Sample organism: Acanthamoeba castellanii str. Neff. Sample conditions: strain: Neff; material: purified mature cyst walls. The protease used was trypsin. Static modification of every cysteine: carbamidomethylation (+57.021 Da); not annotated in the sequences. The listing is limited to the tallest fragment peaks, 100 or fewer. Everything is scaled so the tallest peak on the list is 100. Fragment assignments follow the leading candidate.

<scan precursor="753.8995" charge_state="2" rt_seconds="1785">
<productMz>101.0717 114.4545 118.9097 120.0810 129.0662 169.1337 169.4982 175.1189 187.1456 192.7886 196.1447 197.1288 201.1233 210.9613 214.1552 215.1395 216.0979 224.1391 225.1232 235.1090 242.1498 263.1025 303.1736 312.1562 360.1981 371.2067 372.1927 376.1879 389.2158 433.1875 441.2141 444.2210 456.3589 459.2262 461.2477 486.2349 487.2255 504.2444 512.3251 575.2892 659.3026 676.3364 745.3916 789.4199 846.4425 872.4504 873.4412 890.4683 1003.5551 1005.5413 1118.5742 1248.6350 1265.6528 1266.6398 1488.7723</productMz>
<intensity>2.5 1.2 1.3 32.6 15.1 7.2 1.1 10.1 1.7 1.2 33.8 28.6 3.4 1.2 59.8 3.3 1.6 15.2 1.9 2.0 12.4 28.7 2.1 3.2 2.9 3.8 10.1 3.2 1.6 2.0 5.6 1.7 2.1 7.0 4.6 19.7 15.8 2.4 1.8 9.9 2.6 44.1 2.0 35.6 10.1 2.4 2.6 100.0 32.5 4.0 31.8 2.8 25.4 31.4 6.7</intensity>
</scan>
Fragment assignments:
m/z 175.1189: y1+ +R
m/z 303.1736: y2+ +Q
m/z 360.1981: y3+ +G
m/z 461.2477: y4+ +T
m/z 575.2892: y5+ +N
m/z 676.3364: y6+ +T
m/z 789.4199: y7+ +I
m/z 890.4683: y8+ +T
m/z 1003.5551: y9+ +I
m/z 1118.5742: y10+ +D
m/z 1265.6528: y11+ +F
m/z 242.1498: b2+ +QI
m/z 389.2158: b3+ +F
m/z 504.2444: b4+ +D
m/z 444.2210: y4-NH3+
m/z 872.4504: y8-H2O+
m/z 873.4412: y8-NH3+
m/z 224.1391: b2-H2O+
m/z 225.1232: b2-NH3+
m/z 371.2067: b3-H2O+
m/z 372.1927: b3-NH3+
m/z 486.2349: b4-H2O+
m/z 101.0717: a1+
m/z 214.1552: a2+
m/z 745.3916: p-NH3++
m/z 187.1456: IT-CO internal
m/z 197.1288: IT-H2O internal
m/z 215.1395: IT internal
m/z 216.0979: TN internal
m/z 235.1090: FD-CO internal
m/z 263.1025: FD internal
m/z 376.1879: IFD internal
m/z 120.0810: immonium F
Plausible peptides:
1) QIFDITITNTGQR - confident
Formula: C65H107N19O22 | Theoretical neutral mass: 1505.7838 Da | Error: +0.4 ppm | Cleavages seen: 11 of 12 | Observed mass: 1505.784 Da | Order taken from the database: Q1-I2